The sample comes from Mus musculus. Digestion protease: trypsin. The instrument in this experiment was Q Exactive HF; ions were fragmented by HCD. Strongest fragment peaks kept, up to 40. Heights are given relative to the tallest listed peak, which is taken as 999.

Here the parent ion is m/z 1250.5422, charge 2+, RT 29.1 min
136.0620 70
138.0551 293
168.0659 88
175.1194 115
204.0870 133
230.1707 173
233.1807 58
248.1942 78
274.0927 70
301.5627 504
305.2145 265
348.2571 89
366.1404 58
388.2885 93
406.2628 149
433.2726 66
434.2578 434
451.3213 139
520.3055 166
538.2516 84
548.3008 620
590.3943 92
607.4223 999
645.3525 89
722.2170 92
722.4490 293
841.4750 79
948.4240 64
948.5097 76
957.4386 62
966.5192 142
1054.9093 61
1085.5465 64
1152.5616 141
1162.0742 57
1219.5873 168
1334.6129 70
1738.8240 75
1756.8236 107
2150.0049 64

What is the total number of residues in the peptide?
Length: 15 residues.

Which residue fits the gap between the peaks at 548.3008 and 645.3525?
For a gap of 97.0517, the match is proline (P), with residue mass 97.0528.

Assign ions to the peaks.
175.1194 y1, 607.4223 y2, 722.4490 y3, 966.5192 y5, 434.2578 b1, 548.3008 b2, 645.3525 b3, 841.4750 b5, 1085.5465 b7, 590.3943 y2-NH3, 948.5097 y5-H2O, 406.2628 a1, 520.3055 a2, 538.2516 int(PPVED), 305.2145 intact tag

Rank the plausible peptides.
(+304.21)-ENPPVEDS(+79.97)S(+79.97)DEDDK(+304.21)R (99%)